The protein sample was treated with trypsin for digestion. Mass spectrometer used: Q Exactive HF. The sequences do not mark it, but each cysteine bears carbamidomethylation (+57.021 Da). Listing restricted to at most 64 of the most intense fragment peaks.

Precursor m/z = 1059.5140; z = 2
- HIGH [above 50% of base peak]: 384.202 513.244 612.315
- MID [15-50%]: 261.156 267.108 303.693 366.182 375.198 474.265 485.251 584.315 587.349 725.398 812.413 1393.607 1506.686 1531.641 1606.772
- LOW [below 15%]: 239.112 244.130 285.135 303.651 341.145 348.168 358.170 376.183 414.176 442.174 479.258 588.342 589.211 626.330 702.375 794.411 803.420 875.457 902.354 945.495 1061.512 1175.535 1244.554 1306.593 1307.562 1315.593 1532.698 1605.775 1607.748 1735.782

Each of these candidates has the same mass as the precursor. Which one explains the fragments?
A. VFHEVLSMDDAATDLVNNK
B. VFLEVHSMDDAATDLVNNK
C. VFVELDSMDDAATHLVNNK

A, peptide VFHEVLSMDDAATDLVNNK.

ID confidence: 99%
Matched peaks: {"internal HE-CO": 239.112, "y2-NH3": 244.130, "y2": 261.156, "internal HE": 267.108, "internal FH": 285.135, "y3-NH3": 358.170, "y3": 375.198, "b3": 384.202, "internal FHE": 414.176, "y4": 474.265, "internal HEVL": 479.258, "a4": 485.251, "b4": 513.244, "a5": 584.315, "y5": 587.349, "b5": 612.315, "y6": 702.375, "b6": 725.398, "b7-H2O": 794.411, "y7": 803.420, "y9": 945.495, "y11": 1175.535, "b11": 1244.554, "y12": 1306.593, "b12": 1315.593, "y13": 1393.607, "y14": 1506.686, "y15": 1605.775}